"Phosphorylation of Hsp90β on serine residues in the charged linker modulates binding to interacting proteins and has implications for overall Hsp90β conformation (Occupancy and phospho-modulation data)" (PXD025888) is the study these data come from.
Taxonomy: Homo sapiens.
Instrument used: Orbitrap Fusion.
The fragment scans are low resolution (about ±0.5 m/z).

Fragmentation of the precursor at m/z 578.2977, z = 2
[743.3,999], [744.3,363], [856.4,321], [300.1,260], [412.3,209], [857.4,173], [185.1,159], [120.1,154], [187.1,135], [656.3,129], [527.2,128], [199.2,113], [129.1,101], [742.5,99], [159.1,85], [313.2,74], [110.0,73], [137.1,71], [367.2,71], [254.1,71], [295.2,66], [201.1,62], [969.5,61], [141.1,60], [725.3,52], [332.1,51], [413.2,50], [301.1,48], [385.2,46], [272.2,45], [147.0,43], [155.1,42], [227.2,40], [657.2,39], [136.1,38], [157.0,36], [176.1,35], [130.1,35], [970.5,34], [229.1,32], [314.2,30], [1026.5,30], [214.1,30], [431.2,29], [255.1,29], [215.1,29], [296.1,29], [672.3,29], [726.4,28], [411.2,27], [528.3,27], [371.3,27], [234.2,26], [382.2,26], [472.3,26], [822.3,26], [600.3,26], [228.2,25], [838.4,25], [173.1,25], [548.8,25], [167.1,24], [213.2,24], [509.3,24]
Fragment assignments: 185.1 (y1 +R(+10.01)), 313.2 (y2 +Q), 412.3 (y3 +V), 527.2 (y4 +D), 656.3 (y5 +E), 743.3 (y6 +S), 856.4 (y7 +I), 969.5 (y8 +L), 187.1 (b2 +AD), 300.1 (b3 +L), 413.2 (b4 +I), 167.1 (y1-18), 295.2 (y2-18), 509.3 (y4-18), 725.3 (y6-18), 838.4 (y7-18), 159.1 (a2), 272.2 (a3), 385.2 (a4), 528.3 (y4 iso1), 657.2 (y5 iso1), 726.4 (y6-18 iso1), 857.4 (y7 iso1), 970.5 (y8 iso1)
ID: ADLISEDVQR(+10.01)
Assignment confidence: 0.99
Alternative assignments: nothing close
Chemical formula: C41[13C]6H80N10[15N]4O19; Error: +0.1 ppm; Bond coverage: 8 of 9; Taxon: Homo sapiens; Measured neutral mass: 1154.581 Da; Stretches of unproven order: A1-D2